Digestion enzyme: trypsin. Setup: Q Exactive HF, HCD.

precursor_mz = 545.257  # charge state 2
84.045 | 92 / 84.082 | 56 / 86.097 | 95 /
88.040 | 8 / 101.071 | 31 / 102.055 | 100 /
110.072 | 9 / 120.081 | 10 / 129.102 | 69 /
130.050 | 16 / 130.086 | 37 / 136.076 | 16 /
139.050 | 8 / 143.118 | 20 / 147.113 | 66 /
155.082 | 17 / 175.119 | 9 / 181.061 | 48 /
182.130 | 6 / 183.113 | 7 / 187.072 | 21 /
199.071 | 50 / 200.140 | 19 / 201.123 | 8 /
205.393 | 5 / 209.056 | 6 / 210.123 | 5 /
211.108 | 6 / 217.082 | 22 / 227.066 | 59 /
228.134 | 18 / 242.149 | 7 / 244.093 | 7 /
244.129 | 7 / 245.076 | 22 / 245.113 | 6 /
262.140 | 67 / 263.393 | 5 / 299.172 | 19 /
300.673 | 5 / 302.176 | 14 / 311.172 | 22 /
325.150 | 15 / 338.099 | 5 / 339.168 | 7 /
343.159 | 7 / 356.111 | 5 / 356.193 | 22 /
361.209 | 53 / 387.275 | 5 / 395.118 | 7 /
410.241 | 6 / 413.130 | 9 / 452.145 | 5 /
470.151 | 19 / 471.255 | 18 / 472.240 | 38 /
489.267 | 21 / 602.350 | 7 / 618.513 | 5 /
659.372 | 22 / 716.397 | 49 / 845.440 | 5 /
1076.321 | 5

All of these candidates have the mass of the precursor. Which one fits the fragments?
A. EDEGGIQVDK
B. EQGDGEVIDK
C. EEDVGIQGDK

The answer is A. Totals of matched b and y ions: 9 for A, 3 for B and 3 for C.

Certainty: very strong, 99%
Peaks accounted for: E-H2O immonium at 84.045, K-NH3 immonium at 84.082, L/I immonium at 86.097, D immonium at 88.040, Q immonium at 101.071, a1 at 102.055, y1-H2O at 129.102, y1-NH3 at 130.086, y1 at 147.113, internal EG at 187.072, internal QV-CO at 200.140, a2 at 217.082, b2-H2O at 227.066, internal QV at 228.134, internal IQ at 242.149, internal EGG at 244.093, y2-H2O at 244.129, b2 at 245.076, y2-NH3 at 245.113, y2 at 262.140, internal GIQ at 299.172, internal QVD at 343.159, b3-H2O at 356.111, internal GGIQ at 356.193, y3 at 361.209, b4-H2O at 413.130, b5-H2O at 470.151, y4-H2O at 471.255, y4-NH3 at 472.240, y4 at 489.267, y5 at 602.350, y6 at 659.372, y7 at 716.397, y8 at 845.440